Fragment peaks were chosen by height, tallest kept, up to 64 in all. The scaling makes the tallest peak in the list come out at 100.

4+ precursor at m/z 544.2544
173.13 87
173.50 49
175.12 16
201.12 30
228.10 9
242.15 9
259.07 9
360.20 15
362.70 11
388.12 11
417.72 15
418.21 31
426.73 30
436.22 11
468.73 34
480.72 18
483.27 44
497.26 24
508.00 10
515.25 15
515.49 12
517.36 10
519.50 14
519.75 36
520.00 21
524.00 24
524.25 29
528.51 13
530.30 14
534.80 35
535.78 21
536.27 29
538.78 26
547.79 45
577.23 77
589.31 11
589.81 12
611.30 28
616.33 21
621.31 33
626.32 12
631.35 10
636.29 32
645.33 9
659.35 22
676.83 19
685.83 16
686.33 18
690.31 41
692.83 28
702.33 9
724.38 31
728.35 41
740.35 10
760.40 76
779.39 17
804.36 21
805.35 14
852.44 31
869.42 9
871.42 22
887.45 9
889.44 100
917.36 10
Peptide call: KM(+15.99)EGDLNEM(+15.99)EIQLNHANR
Assignment confidence: 99%
Formula: C87H144N28O33S2
Theoretical neutral mass: 2172.9892 Da
Precursor mass error: -0.3 ppm
Backbone bonds with an ion: 12 of 17
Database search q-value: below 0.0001
Order not shown by the fragments: K1-D5, A16-N17
Marked peaks:
175.12 → y1
360.20 → y3
497.26 → y4
611.30 → y5
724.38 → y6
362.70 → y6(2+)
852.44 → y7
426.73 → y7(2+)
483.27 → y8(2+)
547.79 → y9(2+)
621.31 → y10(2+)
685.83 → y11(2+)
577.23 → b5
690.31 → b6
804.36 → b7
418.21 → y7-17(2+)
538.78 → y9-18(2+)
589.31 → y10-64(2+)
676.83 → y11-18(2+)
626.32 → b6-64
589.81 → y10-64(2+)+i
686.33 → y11(2+)+i

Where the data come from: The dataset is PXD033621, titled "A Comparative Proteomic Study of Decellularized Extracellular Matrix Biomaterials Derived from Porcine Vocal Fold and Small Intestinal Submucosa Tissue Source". The sample was sourced from Sus scrofa. Sample details: material: vocal fold; treatment: decellularized. Digested with trypsin. Acquired on Orbitrap Fusion.